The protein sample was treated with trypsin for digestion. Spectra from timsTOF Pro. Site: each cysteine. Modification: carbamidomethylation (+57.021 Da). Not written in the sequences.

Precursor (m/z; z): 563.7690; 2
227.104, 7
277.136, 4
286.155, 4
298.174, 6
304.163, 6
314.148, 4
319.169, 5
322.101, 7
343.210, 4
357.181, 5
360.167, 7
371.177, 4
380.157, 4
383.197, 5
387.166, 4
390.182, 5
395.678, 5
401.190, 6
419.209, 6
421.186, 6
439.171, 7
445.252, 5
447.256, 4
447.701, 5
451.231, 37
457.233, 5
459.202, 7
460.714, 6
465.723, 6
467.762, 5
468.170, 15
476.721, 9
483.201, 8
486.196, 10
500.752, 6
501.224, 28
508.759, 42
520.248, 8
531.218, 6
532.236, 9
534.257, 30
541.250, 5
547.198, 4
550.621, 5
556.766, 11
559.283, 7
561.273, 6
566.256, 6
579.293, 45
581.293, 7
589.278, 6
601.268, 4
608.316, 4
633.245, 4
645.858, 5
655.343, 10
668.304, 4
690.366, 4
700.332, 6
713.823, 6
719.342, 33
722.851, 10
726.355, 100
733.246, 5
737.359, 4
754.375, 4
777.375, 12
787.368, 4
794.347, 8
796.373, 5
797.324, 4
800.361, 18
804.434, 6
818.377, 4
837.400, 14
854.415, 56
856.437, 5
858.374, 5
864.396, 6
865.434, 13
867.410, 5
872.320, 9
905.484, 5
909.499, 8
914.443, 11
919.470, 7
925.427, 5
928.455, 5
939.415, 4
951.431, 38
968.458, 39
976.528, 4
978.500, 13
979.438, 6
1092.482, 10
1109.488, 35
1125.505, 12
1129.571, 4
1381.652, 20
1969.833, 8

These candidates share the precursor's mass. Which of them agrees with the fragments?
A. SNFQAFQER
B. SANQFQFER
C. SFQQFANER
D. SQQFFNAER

Best fit: B
Match counts for b and y ions: 3 for A, 7 for B, 2 for C and 2 for D.

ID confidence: confident, 99%
Explained peaks:
mz,ion
304.16,y2+ +ER
451.23,y3+ +F
579.29,y4+ +Q
726.36,y5+ +F
854.42,y6+ +Q
968.46,y7+ +N
520.25,y8++ +A
286.16,y2-H2O+
561.27,y4-H2O+
837.40,y6-NH3+
951.43,y7-NH3+
531.22,b5-NH3+
314.15,internal ANQ